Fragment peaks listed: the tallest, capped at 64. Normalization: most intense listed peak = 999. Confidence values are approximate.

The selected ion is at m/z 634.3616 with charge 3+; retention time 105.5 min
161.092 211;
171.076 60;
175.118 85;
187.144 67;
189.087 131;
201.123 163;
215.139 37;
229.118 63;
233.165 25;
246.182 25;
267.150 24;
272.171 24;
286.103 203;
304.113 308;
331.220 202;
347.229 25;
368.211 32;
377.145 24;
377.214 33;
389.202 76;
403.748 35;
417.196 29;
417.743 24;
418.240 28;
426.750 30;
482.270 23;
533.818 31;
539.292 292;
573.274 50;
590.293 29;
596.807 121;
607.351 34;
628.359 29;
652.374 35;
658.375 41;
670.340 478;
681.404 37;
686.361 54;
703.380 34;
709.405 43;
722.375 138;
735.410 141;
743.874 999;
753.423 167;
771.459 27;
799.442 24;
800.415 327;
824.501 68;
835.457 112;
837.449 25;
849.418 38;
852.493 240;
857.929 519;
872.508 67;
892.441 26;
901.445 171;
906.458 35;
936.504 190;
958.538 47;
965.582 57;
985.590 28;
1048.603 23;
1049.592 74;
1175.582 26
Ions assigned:
* 246.18 = y2
* 347.23 = y3
* 607.35 = y5
* 722.38 = y6
* 835.46 = y7
* 418.24 = y7 2+
* 936.50 = y8
* 1049.59 = y9
* 652.37 = b6
* 753.42 = b7
* 377.21 = b7 2+
* 852.49 = b8
* 426.75 = b8 2+
* 965.58 = b9
* 533.82 = b10 2+
* 658.38 = y6-CH4SO
* 771.46 = y7-CH4SO
* 872.51 = y8-CH4SO
* 985.59 = y9-CH4SO
* 735.41 = b7-H2O
* 368.21 = b7-H2O 2+
* 417.74 = b8-H2O 2+
* 1048.60 = b10-H2O
* 824.50 = a8
* 628.36 = parent-H2O 3+
Peptide call: VRIPEGTVLTLDM[+15.9949]LTVK (prob. 99%)
Modified residues: oxidation on M13; Molecular formula: C84H149N21O26S; Calculated monoisotopic mass: 1900.0703 Da; Error: -3.9 ppm; Matched intensity: 25%; Cleavages seen: 9 of 16; Order not fixed by the main ion series: V1-G6, M13-L14, V16-K17

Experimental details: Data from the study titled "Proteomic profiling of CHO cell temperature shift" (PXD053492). Taxonomy: Cricetulus griseus. Conditions of this sample: strain: CHO-K1 (monoclonal antibody producing); material: cells; medium: SFM-II; treatment: 37 °C (no shift). The sample was digested using trypsin. MS2 spectra: HCD, acquired on Orbitrap Eclipse.